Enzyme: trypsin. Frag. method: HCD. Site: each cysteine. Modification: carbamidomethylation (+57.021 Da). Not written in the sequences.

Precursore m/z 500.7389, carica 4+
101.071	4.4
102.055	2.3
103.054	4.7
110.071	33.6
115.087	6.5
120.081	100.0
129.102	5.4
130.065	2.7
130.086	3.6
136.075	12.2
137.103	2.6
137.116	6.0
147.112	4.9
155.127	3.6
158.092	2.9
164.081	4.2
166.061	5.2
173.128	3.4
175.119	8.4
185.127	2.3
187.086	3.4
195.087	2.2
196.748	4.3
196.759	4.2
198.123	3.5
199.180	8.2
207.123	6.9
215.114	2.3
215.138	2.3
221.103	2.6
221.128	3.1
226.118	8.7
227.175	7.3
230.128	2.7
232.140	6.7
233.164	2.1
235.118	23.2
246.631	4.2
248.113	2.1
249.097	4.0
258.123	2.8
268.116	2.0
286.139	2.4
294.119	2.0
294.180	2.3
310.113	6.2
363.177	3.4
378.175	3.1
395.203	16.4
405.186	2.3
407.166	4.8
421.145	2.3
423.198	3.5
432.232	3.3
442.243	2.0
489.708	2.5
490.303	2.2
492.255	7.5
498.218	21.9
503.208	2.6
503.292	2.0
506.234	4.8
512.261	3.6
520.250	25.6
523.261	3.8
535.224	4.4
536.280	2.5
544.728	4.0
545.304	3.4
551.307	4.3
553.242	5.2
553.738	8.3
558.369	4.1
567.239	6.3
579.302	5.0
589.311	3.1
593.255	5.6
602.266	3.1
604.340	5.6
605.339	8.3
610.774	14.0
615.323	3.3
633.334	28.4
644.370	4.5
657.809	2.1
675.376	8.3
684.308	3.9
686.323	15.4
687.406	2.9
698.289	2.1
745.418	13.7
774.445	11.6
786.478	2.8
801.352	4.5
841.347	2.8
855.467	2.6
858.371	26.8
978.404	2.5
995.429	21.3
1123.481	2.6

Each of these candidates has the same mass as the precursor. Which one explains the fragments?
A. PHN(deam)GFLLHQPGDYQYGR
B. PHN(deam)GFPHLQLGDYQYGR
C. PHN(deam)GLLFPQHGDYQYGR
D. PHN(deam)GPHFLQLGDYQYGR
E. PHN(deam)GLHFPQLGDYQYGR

C
The b and y ion matches total 11 for A, 10 for B, 17 for C, 10 for D and 11 for E.

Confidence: 99%
Fragment assignments:
101.071,Imm-Q
110.071,Imm-H
120.081,Imm-F
136.075,Imm-Y
158.092,y1-NH3
175.119,y1
195.087,internal HG
198.123,internal PQ-CO
199.180,internal LL-CO
207.123,a2
215.114,y2-NH3
226.118,internal PQ
227.175,internal LL
232.140,y2
235.118,b2
286.139,internal N(deam)GL
310.113,internal HN(deam)G
363.177,internal PQH
378.175,y3-NH3
395.203,y3
407.166,b4
423.198,internal HN(deam)GL
489.708,y8-NH3^2
492.255,a5
498.218,y8^2
506.234,y4-NH3
520.250,b5
523.261,y4
535.224,internal PQHGD
553.242,y9-H2O^2
553.738,y9-NH3^2
602.266,y10-NH3^2
605.339,a6
610.774,y10^2
615.323,b6-H2O
633.334,b6
657.809,b12^2
684.308,y11^2
686.323,y5
698.289,internal PQHGDY
801.352,y6
841.347,y7-NH3
858.371,y7
978.404,y8-NH3
995.429,y8
1123.481,y9